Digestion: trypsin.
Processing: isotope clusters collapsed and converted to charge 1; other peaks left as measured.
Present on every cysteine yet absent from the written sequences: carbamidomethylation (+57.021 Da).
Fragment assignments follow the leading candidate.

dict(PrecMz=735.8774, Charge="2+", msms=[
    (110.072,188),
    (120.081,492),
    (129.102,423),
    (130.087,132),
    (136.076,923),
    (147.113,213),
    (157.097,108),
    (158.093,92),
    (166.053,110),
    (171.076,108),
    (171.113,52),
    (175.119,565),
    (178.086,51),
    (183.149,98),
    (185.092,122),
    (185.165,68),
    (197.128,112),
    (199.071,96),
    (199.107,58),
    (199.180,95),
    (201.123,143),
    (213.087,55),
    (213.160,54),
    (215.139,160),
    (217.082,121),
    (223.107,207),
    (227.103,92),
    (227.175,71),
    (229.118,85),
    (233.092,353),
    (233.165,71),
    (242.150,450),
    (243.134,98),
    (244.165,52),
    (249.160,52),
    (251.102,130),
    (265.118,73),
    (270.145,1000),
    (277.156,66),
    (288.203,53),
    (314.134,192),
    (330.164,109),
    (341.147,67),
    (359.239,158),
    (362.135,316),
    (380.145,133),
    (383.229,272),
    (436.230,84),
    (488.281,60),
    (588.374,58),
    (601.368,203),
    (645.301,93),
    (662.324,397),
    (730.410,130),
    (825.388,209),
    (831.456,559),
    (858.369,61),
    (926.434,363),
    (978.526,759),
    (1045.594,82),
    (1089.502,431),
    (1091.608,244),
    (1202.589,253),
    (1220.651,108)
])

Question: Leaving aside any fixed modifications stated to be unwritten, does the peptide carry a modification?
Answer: No modification to report.

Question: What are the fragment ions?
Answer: y1 +R = 175.12, y2 +L = 288.20, y3 +A = 359.24, y4 +E = 488.28, y5 +L = 601.37, y6 +E = 730.41, y7 +T = 831.46, y8 +F = 978.53, y9 +L = 1091.61, y10 +E = 1220.65, b2 +YS = 251.10, b3 +E = 380.15, y1-NH3 = 158.09, b2-H2O = 233.09, b3-H2O = 362.14, a2 = 223.11, internal-SE-H2O = 199.07, internal-EL-CO = 215.14, internal-SE = 217.08, internal-EL = 243.13, internal-SEL = 330.16, imm F = 120.08, imm Y = 136.08

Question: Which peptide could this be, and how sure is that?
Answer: YSELFTELEALR
Estimated confidence: 0.99

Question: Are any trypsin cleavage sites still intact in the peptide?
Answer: No site was missed.